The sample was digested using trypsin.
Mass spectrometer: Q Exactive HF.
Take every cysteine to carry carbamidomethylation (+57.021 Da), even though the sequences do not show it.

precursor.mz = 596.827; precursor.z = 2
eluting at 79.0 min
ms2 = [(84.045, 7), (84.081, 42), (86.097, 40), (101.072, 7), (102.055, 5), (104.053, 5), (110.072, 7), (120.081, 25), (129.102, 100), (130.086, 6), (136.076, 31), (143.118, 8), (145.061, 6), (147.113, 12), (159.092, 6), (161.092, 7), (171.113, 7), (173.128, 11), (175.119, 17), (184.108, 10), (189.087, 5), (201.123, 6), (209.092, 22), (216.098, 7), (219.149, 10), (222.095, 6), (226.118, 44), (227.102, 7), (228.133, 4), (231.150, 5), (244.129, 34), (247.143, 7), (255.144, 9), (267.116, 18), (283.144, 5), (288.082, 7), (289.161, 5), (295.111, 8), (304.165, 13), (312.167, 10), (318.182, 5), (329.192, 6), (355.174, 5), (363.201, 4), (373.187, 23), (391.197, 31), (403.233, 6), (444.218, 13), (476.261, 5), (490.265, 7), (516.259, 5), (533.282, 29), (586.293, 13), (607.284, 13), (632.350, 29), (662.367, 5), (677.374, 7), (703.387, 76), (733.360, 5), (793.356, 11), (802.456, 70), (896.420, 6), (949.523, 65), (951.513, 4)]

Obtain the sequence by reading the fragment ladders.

Precursor at m/z 596.827 and 2+, hence neutral mass 1191.639 Da.

We read the y series from the C-terminus, starting from water plus a proton (19.018):
y1 175.119: +156.101 = R
y3 329.192: +154.073 = a mass that would fit G + P
y4 476.261: +147.069 = F
y5 533.282: +57.021 = G
y6 632.350: +99.068 = V
y7 703.387: +71.037 = A
y8 802.456: +99.069 = V
y9 949.523: +147.067 = F
From the last y ion up to MH+: 243.12 = a mass that would fit D + K, or R + S

Stepping through the b ions from the N-terminus, beginning from a proton (1.007):
b2 244.129: +243.122 = a mass that would fit D + K, or R + S
b3 391.197: +147.068 = F
b4 490.265: +99.068 = V

What the steps support is (243.122 Da)FVAVGF(154.073 Da)R; they leave the rest open.

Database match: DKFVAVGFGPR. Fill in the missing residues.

The gap of 243.122 is DK, calculated 243.122.
The gap of 154.073 is GP, calculated 154.074.
Peptide mass: 1191.640 Da (calculated).

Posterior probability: 0.99
Annotated peaks: imm K-NH3 84.081, imm F 120.081, internal VA-CO 143.118, internal VA 171.113, y(1) 175.119, internal FV-CO 219.149, b(2)-H2O 226.118, b(2)-NH3 227.102, internal AVG 228.133, b(2) 244.129, internal FV 247.143, y(2)-NH3 255.144, internal VGF 304.165, y(3)-NH3 312.167, internal FVA 318.182, y(3) 329.192, a(3) 363.201, b(3)-H2O 373.187, b(3) 391.197, y(4) 476.261, b(4) 490.265, y(5)-NH3 516.259, y(5) 533.282, y(6) 632.350, y(7) 703.387, y(8) 802.456, y(9) 949.523